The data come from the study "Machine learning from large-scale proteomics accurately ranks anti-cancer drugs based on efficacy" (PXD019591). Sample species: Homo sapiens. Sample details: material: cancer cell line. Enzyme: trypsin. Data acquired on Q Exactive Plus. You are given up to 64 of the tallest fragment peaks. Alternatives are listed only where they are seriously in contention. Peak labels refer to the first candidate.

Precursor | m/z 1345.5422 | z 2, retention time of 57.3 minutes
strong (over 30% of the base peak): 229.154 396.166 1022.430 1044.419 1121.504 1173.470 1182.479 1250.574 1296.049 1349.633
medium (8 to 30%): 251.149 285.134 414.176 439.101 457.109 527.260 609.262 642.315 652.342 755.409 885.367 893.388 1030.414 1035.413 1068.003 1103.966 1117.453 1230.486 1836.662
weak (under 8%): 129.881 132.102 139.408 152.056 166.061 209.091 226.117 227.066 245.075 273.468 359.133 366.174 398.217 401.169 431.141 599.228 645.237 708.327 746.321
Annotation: y1+ +I = 132.10 | y2+ +P = 229.15 | y5+ +HFE = 642.32 | y6+ +I = 755.41 | y10+ = 1250.57 | y11+ +V = 1349.63 | b4+ = 401.17 | b6+ +ED = 645.24 | b19-H3PO4++ = 1044.42 | b21-H3PO4++ = 1182.48 | int. DIH = 366.17 | int. HFE-H2O = 396.17 | int. IHF = 398.22 | int. HFE = 414.18 | int. GEDE = 431.14 | int. IHFE = 527.26
Possible identities:
1. VGEDEDGS(ph)DEEVVHNEDIHFEPI (fairly confident)
Mods: phosphorylation on S8
Calculated monoisotopic mass: 2689.0705 Da
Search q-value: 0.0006
From protein: E3 SUMO-protein ligase RanBP2 (RANBP2, P49792)
Protein positions: 2893-2915
Protein's organism: Homo sapiens
Observed mass: 2689.070 Da
Termini: one end was not made by the enzyme